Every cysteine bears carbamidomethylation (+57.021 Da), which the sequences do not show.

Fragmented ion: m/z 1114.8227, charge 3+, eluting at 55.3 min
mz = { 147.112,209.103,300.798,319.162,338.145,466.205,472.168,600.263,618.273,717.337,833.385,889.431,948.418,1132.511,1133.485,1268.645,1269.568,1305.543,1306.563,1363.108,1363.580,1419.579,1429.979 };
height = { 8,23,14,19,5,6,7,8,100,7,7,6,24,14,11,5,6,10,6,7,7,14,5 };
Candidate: HAEQNGPVDGQGDNPGTQAAEHGADTAVPSDGDK, 90%
Modifications: none | Formula: C134H204N44O57 | Calculated mass: 3341.4417 Da | Backbone bonds with an ion: 15 of 33 | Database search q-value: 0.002 | Species: Rattus norvegicus | Observed mass: 3341.446 Da | Order not shown by the fragments: H1-A2, N5-V8, G10-Q11, G12-D13, P15-E21, G23-D25, T26-A27, P29-D31, G32-D33
Assignments: 147.112 y1 | 209.103 b2 | 319.162 y3 | 338.145 b3 | 466.205 b4 | 472.168 int(PSDGD) | 600.263 y6-H2O | 618.273 y6 | 717.337 y7 | 833.385 b8 | 889.431 y9 | 948.418 b9 | 1132.511 y12 | 1133.485 b11 | 1269.568 y13 | 1305.543 b13 | 1363.108 b28^2 | 1419.579 b14

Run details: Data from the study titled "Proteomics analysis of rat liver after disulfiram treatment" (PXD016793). Sample origin: Rattus norvegicus. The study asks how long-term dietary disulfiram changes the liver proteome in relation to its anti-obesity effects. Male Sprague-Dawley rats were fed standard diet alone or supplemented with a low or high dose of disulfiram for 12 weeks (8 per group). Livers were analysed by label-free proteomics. Recorded for this sample: strain: Sprague-Dawley; material: liver; treatment: disulfiram; dose: 100 mg/kg body weight; medium: standard diet; time: 12 weeks. Protease for the digest: trypsin. Recorded with HCD fragmentation (instrument: Q Exactive).